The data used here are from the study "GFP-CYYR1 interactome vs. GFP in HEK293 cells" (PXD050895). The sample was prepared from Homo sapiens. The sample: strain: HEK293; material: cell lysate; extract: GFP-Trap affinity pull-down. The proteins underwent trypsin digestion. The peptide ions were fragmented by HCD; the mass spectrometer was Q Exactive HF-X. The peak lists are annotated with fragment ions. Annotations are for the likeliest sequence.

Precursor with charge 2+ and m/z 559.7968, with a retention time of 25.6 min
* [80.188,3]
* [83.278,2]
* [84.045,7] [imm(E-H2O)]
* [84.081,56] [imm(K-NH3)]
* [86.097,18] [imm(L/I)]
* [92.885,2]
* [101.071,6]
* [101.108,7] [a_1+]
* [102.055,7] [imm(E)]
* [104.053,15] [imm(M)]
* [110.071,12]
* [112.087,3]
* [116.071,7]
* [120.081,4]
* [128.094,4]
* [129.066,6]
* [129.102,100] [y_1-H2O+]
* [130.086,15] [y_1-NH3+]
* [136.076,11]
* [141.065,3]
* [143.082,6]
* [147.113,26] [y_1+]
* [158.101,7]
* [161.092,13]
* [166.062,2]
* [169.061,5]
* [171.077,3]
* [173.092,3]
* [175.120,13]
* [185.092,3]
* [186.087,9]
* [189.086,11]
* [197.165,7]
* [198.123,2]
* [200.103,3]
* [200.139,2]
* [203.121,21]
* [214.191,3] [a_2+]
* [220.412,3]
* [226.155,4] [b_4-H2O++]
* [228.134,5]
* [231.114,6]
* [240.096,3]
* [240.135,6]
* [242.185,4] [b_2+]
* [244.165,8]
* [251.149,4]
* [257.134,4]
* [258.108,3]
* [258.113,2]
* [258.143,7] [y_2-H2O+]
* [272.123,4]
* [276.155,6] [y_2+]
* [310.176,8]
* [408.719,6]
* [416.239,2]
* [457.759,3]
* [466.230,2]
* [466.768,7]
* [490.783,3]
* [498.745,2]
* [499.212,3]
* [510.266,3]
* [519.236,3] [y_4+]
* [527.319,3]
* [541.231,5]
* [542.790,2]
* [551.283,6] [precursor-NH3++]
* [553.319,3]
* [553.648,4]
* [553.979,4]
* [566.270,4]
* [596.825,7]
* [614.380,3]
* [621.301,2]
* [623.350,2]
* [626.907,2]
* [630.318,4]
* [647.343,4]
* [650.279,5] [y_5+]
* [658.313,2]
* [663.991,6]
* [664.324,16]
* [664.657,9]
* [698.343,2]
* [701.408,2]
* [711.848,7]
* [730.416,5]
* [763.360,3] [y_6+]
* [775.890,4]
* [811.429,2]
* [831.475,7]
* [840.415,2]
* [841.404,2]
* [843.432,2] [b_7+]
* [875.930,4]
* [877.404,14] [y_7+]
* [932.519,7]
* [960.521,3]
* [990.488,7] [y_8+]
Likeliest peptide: KINIMNEEK (prob. 99%)
Molecular formula: C47H83N13O16S
Calculated monoisotopic mass: 1117.5801 Da
Share of listed intensity explained: 44%
Backbone bonds with an ion: 7 of 8
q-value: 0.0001
Source protein: Ribosomal biogenesis factor (RBIS, Q8N0T1)
Residues: 38-46
Organism: Homo sapiens